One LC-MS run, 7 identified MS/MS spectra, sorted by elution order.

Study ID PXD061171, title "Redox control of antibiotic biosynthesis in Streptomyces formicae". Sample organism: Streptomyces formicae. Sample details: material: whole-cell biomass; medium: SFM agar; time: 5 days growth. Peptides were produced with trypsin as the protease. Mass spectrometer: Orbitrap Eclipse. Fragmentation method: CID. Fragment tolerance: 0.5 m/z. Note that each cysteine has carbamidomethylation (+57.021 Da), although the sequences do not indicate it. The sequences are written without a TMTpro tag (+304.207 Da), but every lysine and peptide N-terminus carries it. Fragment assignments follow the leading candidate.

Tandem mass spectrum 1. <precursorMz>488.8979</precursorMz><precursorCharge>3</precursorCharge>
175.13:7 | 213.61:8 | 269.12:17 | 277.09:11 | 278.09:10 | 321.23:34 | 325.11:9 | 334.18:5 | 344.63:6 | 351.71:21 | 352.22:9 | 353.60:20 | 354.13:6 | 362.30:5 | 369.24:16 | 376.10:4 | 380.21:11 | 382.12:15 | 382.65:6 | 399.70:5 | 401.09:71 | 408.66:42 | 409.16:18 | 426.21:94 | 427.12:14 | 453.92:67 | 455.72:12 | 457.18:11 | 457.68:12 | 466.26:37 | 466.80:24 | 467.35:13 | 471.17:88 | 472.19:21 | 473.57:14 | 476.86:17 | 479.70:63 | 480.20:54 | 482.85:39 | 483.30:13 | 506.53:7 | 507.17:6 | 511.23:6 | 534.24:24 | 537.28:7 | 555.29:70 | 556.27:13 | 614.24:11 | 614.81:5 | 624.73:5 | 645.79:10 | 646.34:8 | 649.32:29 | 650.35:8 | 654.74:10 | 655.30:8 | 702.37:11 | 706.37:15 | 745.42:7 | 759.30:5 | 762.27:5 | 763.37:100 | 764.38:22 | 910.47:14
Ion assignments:
y1 175.13
y3 369.24
y4 426.21
y4^2 213.61
y5 555.29
y6 702.37
y6^2 351.71
y7 759.30
y7^2 380.21
y8^2 408.66
y9^2 466.26
b1 362.30
b3 534.24
b4 649.32
b5 706.37
b6 763.37
b6^2 382.12
b7 910.47
b7^2 455.72
b11^2 645.79
y5-H2O 537.28
y8-H2O^2 399.70
b6-H2O 745.42
b8-H2O^2 511.23
a1 334.18
prec-H2O^3 482.85
y4 M+1 427.12
y5 M+1 556.27
b4 M+1 650.35
b6 M+1 764.38
Shortlist: {"GGDDGGFEGGHR": "99%"}
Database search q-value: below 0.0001

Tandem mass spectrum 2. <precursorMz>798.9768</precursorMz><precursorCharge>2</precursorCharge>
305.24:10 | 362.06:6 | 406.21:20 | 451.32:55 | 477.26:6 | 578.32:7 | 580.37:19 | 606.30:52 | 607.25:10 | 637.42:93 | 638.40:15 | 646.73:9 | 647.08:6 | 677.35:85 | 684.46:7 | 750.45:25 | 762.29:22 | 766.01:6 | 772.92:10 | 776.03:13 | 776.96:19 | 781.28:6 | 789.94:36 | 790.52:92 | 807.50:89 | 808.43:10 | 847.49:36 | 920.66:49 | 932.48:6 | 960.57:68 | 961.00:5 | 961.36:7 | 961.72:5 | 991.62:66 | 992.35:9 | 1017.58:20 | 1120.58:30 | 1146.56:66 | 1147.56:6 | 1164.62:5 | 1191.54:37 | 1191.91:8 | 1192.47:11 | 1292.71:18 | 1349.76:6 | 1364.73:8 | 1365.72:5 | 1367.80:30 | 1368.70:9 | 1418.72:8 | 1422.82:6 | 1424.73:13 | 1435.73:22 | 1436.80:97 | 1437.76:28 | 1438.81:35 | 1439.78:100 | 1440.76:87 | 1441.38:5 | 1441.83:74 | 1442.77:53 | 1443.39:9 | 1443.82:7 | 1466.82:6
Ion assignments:
y1 451.32
y2 580.37
y3 637.42
y4 750.45
y5 807.50
y6 920.66
y7 991.62
y8 1120.58
y9 1191.54
b1 406.21
b2 477.26
b3 606.30
b4 677.35
b6 847.49
b7 960.57
b8 1017.58
b9 1146.56
a3 578.32
a7 932.48
prec-H2O^2 789.94
b3 M+1 607.25
y3 M+1 638.40
y5 M+1 808.43
b9 M+1 1147.56
Shortlist: {"TAEALGLGEK": "99%"}
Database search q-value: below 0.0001

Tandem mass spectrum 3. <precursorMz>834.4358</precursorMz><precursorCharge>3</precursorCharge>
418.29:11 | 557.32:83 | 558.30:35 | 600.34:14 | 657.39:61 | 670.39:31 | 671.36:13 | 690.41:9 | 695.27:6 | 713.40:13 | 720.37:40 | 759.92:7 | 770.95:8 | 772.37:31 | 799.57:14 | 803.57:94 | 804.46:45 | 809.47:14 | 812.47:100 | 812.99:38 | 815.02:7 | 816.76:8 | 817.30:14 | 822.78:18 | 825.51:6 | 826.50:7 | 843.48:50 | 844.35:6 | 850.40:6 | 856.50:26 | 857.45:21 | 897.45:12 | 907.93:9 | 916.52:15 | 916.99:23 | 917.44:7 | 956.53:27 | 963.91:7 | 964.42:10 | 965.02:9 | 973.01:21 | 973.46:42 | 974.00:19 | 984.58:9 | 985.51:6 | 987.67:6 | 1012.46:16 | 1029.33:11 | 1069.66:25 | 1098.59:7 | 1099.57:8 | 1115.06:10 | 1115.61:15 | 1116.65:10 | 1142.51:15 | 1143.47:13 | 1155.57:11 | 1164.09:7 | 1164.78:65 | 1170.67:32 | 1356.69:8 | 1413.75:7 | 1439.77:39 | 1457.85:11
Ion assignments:
y5 557.32
y6 670.39
y7 799.57
y8 856.50
y10 984.58
y13 1155.57
y17 1457.85
y20^2 850.40
b1 418.29
b4 690.41
b5 803.57
b7 987.67
b9 1115.61
b19^2 916.52
b20^2 973.46
b24^2 1164.09
y21-H2O^2 897.45
b21-H2O^2 1012.46
y5 M+1 558.30
y6 M+1 671.36
b5 M+1 804.46
y10 M+1 985.51
b9 M+1 1116.65
Shortlist: {"ISANLPSGAGSSGGGGAGELPDAVR": "99%"}
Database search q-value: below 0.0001

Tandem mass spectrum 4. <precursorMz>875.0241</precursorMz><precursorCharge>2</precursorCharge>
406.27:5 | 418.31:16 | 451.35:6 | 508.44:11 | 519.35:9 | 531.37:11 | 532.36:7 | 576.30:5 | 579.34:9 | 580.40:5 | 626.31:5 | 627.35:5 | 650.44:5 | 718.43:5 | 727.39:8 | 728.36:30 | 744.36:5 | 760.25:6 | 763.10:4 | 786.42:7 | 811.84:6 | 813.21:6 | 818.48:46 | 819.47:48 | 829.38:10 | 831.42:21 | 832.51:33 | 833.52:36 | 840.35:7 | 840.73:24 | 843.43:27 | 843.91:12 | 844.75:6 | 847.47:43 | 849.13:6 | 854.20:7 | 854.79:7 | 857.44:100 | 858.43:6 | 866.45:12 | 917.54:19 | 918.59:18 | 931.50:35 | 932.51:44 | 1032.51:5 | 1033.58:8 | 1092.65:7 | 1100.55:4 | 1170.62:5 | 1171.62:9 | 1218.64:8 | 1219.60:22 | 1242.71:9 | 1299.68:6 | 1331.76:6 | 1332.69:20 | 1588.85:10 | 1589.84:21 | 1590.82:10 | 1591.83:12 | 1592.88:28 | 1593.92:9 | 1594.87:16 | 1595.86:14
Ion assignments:
y1 451.35
y2 508.44
y3 579.34
y4 650.44
y6 818.48
y7 917.54
y8 1032.51
y10 1218.64
y11 1331.76
b1 418.31
b2 531.37
b5 832.51
b6 931.50
b9 1170.62
Shortlist: {"LLGEDVPAAAGK": "99%"}
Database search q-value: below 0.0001

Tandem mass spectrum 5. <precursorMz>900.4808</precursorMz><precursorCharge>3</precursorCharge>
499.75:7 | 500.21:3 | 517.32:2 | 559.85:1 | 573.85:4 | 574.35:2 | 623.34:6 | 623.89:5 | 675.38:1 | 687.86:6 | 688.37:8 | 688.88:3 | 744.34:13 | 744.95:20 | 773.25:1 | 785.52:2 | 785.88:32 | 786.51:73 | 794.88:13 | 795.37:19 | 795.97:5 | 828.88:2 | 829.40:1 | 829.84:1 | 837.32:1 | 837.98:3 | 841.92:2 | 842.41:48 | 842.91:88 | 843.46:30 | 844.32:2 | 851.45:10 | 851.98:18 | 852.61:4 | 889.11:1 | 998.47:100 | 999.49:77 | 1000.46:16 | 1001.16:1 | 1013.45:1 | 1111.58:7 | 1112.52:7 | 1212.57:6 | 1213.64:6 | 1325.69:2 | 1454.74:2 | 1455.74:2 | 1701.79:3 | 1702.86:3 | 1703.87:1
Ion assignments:
y7 675.38
y10 998.47
y10^2 499.75
y11 1111.58
y13 1325.69
y14 1454.74
b8^2 573.85
b9^2 623.34
b10^2 687.86
b11^2 744.34
b12^2 795.37
b13 1701.79
b13^2 851.45
b12-H2O^2 785.88
b13-H2O^2 842.41
y10 M+1 999.49
b13 M+1 1702.86
Shortlist: {"FSHGDANLVELTLPPESALAGTR": "90%"}
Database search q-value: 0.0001

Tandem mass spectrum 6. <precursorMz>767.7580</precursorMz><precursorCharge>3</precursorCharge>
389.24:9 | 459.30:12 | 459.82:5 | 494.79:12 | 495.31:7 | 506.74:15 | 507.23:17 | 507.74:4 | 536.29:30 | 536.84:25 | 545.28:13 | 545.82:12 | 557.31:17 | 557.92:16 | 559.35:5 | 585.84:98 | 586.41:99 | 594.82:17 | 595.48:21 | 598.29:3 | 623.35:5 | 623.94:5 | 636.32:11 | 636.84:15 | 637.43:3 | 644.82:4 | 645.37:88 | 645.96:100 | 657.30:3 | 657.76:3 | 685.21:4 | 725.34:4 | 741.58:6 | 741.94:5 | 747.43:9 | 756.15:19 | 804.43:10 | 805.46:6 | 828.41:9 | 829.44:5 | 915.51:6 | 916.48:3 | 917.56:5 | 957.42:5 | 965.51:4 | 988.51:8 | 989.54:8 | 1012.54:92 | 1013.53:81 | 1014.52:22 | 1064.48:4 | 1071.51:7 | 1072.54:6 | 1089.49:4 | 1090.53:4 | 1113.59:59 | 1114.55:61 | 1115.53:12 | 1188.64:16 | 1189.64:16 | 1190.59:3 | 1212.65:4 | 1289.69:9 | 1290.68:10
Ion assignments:
y3 389.24
y5 559.35
y8 828.41
y9 915.51
y10 1012.54
y10^2 507.23
y11 1113.59
y11^2 557.31
y12 1212.65
b5 804.43
b6 917.56
b6^2 459.30
b7 988.51
b7^2 494.79
b8 1089.49
b8^2 545.28
b9 1188.64
b10 1289.69
b10^2 645.37
b8-H2O 1071.51
b10-H2O^2 636.32
y8 M+1 829.44
y9 M+1 916.48
b8-H2O M+1 1072.54
b8 M+1 1090.53
Shortlist: {"DLGVDLATVTPSGPDGIITR": "99%"}
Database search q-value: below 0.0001

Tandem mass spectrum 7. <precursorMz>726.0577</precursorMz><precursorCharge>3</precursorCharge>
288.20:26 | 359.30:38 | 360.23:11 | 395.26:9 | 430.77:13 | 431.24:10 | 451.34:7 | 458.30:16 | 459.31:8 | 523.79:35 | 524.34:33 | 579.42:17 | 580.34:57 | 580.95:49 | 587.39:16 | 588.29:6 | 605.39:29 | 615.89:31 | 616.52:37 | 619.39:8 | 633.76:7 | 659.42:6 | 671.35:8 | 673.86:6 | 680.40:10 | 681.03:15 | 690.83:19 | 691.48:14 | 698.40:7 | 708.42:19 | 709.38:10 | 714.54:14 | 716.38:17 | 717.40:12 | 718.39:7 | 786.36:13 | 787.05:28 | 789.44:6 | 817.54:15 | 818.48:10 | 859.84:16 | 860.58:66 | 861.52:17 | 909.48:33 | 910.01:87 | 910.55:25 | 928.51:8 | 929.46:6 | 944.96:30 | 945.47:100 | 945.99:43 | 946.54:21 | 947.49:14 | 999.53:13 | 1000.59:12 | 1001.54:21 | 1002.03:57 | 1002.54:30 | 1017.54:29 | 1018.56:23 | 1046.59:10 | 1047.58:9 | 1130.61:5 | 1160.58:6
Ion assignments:
y2 288.20
y3 359.30
y4 458.30
y5 587.39
y6 716.38
y7 817.54
y8 946.54
y9 1017.54
y10 1130.61
b4 619.39
b6 789.44
b8 1046.59
b8^2 523.79
b9^2 580.34
b10^2 615.89
b11^2 680.40
b14^2 859.84
b15^2 909.48
b16^2 945.47
b17^2 1002.03
y6-H2O 698.40
y8-H2O 928.51
y9-H2O 999.53
b11-H2O^2 671.35
y3 M+1 360.23
y5 M+1 588.29
y7 M+1 818.48
y8 M+1 947.49
y9 M+1 1018.56
Shortlist: {"DAAGVAAWLAETEEVALR": "99%"}
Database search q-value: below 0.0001